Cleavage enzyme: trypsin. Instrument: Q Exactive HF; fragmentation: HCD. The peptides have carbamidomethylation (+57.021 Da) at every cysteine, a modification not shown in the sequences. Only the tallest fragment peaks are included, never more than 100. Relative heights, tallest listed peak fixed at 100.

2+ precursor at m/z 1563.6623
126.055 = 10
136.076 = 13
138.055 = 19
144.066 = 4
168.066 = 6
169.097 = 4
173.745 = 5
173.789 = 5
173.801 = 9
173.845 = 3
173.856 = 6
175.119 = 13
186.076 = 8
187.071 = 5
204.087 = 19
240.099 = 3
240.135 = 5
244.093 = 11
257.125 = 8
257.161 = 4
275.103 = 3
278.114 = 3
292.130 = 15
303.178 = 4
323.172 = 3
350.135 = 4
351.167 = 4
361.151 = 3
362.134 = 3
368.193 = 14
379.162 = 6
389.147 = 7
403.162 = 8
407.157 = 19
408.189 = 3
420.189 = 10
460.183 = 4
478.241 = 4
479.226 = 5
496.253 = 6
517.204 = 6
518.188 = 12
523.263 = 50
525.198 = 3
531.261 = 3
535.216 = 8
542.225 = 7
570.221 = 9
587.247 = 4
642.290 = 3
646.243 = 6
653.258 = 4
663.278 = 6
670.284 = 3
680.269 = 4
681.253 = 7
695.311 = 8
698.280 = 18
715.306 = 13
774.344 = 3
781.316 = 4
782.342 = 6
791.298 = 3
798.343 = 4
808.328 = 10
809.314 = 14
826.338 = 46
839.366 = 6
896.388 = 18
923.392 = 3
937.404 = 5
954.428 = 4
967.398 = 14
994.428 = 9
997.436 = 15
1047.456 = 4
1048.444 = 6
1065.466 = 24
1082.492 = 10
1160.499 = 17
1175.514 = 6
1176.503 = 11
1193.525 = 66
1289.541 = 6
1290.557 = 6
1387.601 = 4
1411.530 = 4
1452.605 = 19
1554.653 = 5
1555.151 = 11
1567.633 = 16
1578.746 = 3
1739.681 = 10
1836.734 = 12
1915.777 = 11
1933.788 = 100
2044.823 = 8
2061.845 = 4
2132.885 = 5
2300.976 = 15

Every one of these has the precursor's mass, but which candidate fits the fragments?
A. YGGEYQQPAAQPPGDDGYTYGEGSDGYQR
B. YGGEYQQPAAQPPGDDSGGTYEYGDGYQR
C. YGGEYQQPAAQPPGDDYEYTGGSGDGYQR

The peptide is YGGEYQQPAAQPPGDDYEYTGGSGDGYQR (C). For the b and y ions, the match counts are 24 for A, 24 for B and 28 for C.

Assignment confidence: 99%
Ion assignments: {"175.119": "y1", "303.178": "y2", "523.263": "y4", "695.311": "y6", "782.342": "y7", "839.366": "y8", "896.388": "y9", "997.436": "y10", "1160.499": "y11", "1289.541": "y12", "1452.605": "y13", "1567.633": "y14", "1739.681": "y16", "1836.734": "y17", "1933.788": "y18", "967.398": "y18++", "2061.845": "y19", "2132.885": "y20", "2300.976": "y22", "278.114": "b3", "407.157": "b4", "570.221": "b5", "698.280": "b6", "826.338": "b7", "923.392": "b8", "994.428": "b9", "1065.466": "b10", "1193.525": "b11", "1915.777": "y18-H2O", "2044.823": "y19-NH3", "389.147": "b4-H2O", "680.269": "b6-H2O", "681.253": "b6-NH3", "808.328": "b7-H2O", "809.314": "b7-NH3", "1047.456": "b10-H2O", "1048.444": "b10-NH3", "1175.514": "b11-H2O", "1176.503": "b11-NH3", "379.162": "a4", "542.225": "a5", "670.284": "a6", "798.343": "a7", "1554.653": "prec-H2O++", "1555.151": "prec-NH3++", "169.097": "int PA", "187.071": "int GE", "240.135": "int PAA", "244.093": "int GGE", "257.125": "int QQ", "292.130": "int YQ", "323.172": "int QPP", "350.135": "int GEY", "368.193": "int QPAA", "420.189": "int YQQ", "136.076": "immonium Y"}